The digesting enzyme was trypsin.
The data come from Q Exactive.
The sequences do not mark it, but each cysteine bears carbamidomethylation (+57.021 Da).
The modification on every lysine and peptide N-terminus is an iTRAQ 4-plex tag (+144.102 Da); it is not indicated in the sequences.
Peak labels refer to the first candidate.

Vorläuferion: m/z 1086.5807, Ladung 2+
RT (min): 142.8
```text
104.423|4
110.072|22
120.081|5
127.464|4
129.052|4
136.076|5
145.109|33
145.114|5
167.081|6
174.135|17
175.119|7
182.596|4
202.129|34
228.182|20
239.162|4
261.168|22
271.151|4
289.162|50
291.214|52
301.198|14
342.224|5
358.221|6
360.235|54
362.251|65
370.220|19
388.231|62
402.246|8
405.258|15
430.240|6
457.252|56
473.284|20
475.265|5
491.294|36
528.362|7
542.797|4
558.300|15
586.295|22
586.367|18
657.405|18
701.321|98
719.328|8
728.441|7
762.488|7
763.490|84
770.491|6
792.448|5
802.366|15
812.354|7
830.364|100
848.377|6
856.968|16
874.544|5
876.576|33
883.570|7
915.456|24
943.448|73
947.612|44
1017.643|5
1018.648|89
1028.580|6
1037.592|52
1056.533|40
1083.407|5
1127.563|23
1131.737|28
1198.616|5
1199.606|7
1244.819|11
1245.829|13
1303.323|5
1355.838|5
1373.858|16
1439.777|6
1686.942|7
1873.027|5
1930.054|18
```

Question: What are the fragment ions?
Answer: y1 at 291.214; y2 at 362.251; y3 at 491.294; y4 at 763.490; y5 at 876.576; y6 at 947.612; y7 at 1018.648; y8 at 1131.737; y9 at 1244.819; y10 at 1373.858; b1 at 202.129; b2 at 289.162; b3 at 388.231; y3-H2O at 473.284; y10-H2O at 1355.838; y13-H3PO4 at 1686.942; b2-H2O at 271.151; b3-H2O at 370.220; b4-H3PO4 at 457.252; b5-H3PO4 at 586.295; b6-H3PO4 at 701.321; b7-H3PO4 at 830.364; b8-H3PO4 at 943.448; b9-H3PO4 at 1056.533; b10-H3PO4 at 1127.563; b11-H3PO4 at 1198.616; b13-H3PO4^2 at 792.448; b14-H3PO4^2 at 856.968; a1 at 174.135; a2 at 261.168; a3 at 360.235; p-H3PO4^2 at 1037.592; int. KE at 402.246; int. AAIK at 528.362; int. AIKE at 586.367; tag ion at 145.109; y9+i at 1245.829

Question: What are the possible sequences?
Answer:
1. GSVS(ph)EDELIAAIKEAK (very high, 99%)

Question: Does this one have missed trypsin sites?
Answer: Total missed: 1 (after K13).

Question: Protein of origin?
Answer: Reticulon-1 (Rtn1, Q8K0T0), residues 349 to 364.

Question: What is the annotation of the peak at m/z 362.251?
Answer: At m/z 362.251: y2, corresponding to the last 2 residues (AK), charge 1+.

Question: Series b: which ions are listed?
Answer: b1, b2 and b3.